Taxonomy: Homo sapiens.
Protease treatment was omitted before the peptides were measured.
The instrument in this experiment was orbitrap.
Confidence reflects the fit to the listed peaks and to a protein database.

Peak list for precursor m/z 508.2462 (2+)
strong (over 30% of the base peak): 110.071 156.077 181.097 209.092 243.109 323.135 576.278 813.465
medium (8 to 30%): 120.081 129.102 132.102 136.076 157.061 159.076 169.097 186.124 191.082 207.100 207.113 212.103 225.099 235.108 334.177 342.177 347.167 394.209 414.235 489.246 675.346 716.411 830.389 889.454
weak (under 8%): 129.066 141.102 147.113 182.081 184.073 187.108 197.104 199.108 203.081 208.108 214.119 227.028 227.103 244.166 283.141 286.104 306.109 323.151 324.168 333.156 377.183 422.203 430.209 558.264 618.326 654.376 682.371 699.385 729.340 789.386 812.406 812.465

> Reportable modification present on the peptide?
None to report.

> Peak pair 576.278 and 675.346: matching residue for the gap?
The residue matching the gap of 99.068 is valine (V), residue mass 99.068.

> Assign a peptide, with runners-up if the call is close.
EPNVSFVSH
Assignment confidence: 0.99

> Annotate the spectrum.
mz,ion
110.071,Imm-H
120.081,Imm-F
156.077,y1
169.097,int(VS-H2O)
186.124,int(NV-CO)
187.108,int(VS)
199.108,a2
207.113,int(SF-CO)
209.092,b2-H2O
212.103,int(PN)
214.119,int(NV)
225.099,y2-H2O
227.103,b2
235.108,int(SF)
243.109,y2
323.135,b3-H2O
324.168,y3-H2O
334.177,int(VSF)
342.177,y3
422.203,b4-H2O
489.246,y4
558.264,y5-H2O
576.278,y5
675.346,y6
789.386,y7

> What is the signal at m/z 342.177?
Peak m/z 342.177 -> y3: the last 3 residues (VSH), charge 1+.

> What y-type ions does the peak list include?
y1, y2, y3, y4, y5, y6 and y7.